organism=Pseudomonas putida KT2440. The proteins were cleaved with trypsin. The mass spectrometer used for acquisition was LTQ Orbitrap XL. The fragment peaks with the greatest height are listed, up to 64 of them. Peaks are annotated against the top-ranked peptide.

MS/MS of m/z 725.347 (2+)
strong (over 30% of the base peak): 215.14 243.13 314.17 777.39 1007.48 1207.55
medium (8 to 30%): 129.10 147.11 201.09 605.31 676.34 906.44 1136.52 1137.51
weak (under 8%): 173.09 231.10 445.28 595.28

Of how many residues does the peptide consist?
Its length is 13 residues.

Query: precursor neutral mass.
The m/z less the proton mass (1.00728), all multiplied by 2, is 1448.679 Da.

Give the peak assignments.
y1 +K 147.11
y4 +QAV 445.28
y5 +C[Carbamidomethyl] 605.31
y6 +A 676.34
y7 +T 777.39
y8 +E 906.44
y9 +T 1007.48
y10 +E 1136.52
y11 +A 1207.55
b2 +LE 243.13
b3 +A 314.17
y1-H2O 129.10
y11-H2O²⁺ 595.28
a2 215.14
internal TA 173.09
internal EA 201.09
internal ET 231.10

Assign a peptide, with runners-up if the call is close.
LEAETETAC[Carbamidomethyl]QAVK
Match confidence: 0.99

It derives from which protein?
Transcriptional regulator, TetR family (PP_2806, Q88J43), residues 175 to 187.

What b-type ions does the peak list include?
b2 and b3.